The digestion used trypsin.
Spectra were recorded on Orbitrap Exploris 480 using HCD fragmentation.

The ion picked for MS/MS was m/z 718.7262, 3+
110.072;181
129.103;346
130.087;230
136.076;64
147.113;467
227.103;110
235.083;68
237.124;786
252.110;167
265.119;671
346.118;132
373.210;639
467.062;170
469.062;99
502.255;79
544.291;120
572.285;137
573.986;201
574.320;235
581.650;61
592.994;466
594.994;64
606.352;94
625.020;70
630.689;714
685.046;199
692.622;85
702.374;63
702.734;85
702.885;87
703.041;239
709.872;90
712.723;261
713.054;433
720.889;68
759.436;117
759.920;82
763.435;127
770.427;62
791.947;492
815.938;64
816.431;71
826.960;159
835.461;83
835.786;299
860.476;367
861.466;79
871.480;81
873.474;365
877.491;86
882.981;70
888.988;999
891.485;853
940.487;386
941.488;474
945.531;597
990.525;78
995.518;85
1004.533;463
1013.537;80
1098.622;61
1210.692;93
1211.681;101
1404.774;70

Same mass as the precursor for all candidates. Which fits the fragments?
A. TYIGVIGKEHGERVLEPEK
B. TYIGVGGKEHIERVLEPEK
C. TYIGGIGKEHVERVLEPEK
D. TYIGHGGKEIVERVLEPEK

The answer is TYIGHGGKEIVERVLEPEK, option D.

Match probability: 99%
Peak assignments: 147.113 [y1] | 373.210 [y3] | 502.255 [y4] | 1098.622 [y9] | 606.352 [y10^2] | 763.435 [y13^2] | 791.947 [y14^2] | 860.476 [y15^2] | 888.988 [y16^2] | 592.994 [y16^3] | 945.531 [y17^2] | 630.689 [y17^3] | 685.046 [y18^3] | 265.119 [b2] | 572.285 [b5] | 720.889 [b13^2] | 770.427 [b14^2] | 826.960 [b15^2] | 891.485 [b16^2] | 1004.533 [b18^2] | 129.103 [y1-H2O] | 130.087 [y1-NH3] | 237.124 [a2] | 544.291 [a5] | 712.723 [p-H2O^3] | 713.054 [p-NH3^3] | 227.103 [internal EP] | 252.110 [internal GHG] | 110.072 [immonium H] | 136.076 [immonium Y]